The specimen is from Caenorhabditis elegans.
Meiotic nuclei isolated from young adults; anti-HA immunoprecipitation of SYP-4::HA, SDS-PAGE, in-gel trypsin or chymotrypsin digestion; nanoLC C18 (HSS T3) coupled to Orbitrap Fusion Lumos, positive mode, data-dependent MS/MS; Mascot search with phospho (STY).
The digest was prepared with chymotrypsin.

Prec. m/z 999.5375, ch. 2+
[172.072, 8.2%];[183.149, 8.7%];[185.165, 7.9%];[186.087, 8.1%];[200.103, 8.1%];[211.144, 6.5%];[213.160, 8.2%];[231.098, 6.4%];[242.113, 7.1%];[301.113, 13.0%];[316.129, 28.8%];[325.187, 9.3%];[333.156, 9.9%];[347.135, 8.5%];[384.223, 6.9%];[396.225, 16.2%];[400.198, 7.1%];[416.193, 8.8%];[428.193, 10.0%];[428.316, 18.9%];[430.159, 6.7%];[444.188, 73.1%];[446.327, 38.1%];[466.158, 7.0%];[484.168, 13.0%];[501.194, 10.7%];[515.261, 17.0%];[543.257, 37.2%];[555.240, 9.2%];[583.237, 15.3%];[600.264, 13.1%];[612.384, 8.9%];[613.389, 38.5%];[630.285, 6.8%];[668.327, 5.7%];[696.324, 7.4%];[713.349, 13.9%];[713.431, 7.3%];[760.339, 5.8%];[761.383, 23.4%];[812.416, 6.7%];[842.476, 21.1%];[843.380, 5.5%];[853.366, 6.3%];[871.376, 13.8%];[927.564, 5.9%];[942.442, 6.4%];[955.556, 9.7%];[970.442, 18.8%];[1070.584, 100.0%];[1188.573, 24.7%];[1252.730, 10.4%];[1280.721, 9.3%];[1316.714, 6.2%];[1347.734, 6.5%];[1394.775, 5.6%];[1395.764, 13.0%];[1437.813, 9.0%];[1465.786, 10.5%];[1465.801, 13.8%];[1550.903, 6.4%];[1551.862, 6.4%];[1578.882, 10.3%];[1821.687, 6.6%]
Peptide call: GSRVIVTEIDPINALQAAM 99%
Modified residues: none; Monoisotopic mass: 1997.0616 Da; Matched intensity: 27%; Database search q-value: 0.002; Species: Caenorhabditis elegans; Observed mass: 1997.060 Da; Peptide ends: one end was not made by the enzyme; Residues the ladder does not order: G1-V6, P11-I12, Q16-M19
Matched peaks:
  325.187 int(PIN)
  384.223 int(ALQA)
  396.225 int(PINA)
  612.384 b6
  713.431 b7
  842.476 b8
  927.564 a9
  955.556 b9
  1070.584 b10
  1252.730 a12
  1280.721 b12
  1394.775 b13
  1437.813 a14
  1465.801 b14
  1578.882 b15